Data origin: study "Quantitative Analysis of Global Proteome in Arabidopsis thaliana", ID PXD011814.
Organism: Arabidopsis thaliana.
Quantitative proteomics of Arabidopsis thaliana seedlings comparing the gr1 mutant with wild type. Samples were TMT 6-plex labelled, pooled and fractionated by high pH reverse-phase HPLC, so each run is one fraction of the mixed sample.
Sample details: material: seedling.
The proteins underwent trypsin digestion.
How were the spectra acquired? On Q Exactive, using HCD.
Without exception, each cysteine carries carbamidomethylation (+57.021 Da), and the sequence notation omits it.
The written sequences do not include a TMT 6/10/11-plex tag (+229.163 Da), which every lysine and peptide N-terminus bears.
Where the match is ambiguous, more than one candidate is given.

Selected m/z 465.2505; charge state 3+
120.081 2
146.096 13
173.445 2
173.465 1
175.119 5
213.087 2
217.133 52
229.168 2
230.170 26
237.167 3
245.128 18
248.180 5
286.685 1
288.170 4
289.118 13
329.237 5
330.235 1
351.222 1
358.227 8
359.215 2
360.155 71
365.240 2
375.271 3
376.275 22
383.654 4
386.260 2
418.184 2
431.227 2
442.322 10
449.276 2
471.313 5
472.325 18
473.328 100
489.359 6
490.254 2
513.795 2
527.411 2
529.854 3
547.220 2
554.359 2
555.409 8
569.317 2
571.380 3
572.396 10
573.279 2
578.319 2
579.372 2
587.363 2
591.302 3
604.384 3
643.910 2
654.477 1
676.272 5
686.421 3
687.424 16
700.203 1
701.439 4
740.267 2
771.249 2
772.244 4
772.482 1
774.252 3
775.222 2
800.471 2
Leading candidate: VLIVEECM[Oxidation]R, good, 90%
Precursor error: -0.8 ppm | Order not fixed by the main ion series: E5-M8
Annotation:
120.081 2 ?
146.096 13 ?
173.445 2 ?
173.465 1 ?
175.119 5 y1
213.087 2 ?
217.133 52 ?
229.168 2 ?
230.170 26 tag ion
237.167 3 ?
245.128 18 ?
248.180 5 ?
286.685 1 ?
288.170 4 ?
289.118 13 ?
329.237 5 b1
330.235 1 ?
351.222 1 ?
358.227 8 ?
359.215 2 ?
360.155 71 ?
365.240 2 ?
375.271 3 ?
376.275 22 ?
383.654 4 ?
386.260 2 ?
418.184 2 y3-64
431.227 2 ?
442.322 10 b2
449.276 2 ?
471.313 5 ?
472.325 18 ?
473.328 100 ?
489.359 6 ?
490.254 2 ?
513.795 2 ?
527.411 2 a3
529.854 3 ?
547.220 2 ?
554.359 2 ?
555.409 8 b3
569.317 2 ?
571.380 3 ?
572.396 10 ?
573.279 2 ?
578.319 2 ?
579.372 2 ?
587.363 2 ?
591.302 3 ?
604.384 3 ?
643.910 2 ?
654.477 1 b4
676.272 5 y5-64
686.421 3 ?
687.424 16 ?
700.203 1 ?
701.439 4 ?
740.267 2 y5
771.249 2 ?
772.244 4 ?
772.482 1 ?
774.252 3 ?
775.222 2 ?
800.471 2 ?